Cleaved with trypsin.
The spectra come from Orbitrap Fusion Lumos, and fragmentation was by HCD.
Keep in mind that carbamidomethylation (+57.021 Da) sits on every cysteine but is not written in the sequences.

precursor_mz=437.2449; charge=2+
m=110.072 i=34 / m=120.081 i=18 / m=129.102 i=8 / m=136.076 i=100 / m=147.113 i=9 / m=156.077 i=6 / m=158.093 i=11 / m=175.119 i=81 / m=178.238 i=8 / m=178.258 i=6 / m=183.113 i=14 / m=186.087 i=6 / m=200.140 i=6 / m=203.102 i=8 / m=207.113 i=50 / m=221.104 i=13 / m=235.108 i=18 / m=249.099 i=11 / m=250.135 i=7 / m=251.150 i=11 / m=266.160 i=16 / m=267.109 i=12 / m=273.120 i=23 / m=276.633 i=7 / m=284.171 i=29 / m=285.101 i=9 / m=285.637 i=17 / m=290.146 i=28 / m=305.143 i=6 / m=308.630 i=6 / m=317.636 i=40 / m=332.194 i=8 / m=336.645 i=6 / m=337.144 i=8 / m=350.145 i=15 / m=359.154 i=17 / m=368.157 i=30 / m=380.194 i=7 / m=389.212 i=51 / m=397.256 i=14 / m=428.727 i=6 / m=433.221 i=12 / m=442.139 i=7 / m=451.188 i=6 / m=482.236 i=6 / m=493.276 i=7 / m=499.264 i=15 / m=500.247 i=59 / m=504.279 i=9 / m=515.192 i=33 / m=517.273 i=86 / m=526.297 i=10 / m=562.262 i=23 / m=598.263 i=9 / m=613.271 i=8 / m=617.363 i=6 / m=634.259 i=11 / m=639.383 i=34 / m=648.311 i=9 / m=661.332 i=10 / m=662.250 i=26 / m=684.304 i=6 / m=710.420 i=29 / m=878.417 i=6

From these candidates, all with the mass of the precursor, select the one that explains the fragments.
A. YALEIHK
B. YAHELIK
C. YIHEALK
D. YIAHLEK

Chosen: A (YALEIHK).

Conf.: secure, 99%
Fragment ions: 110.072 imm H; 129.102 y1-H2O; 136.076 imm Y; 147.113 y1; 207.113 a2; 235.108 b2; 266.160 y2-H2O; 284.171 y2; 380.194 int. EIH; 397.256 y3; 428.727 precursor-NH3++; 493.276 int. LEIH; 526.297 y4; 639.383 y5; 710.420 y6
Apparently also in the isolation window: TEHM(ox)FMQVDR, 3+, precursor 437.19. Ions: 175.119 y1; 290.146 y2; 368.157 b3; 389.212 y3; 515.192 b4; 517.273 y4; 648.311 y5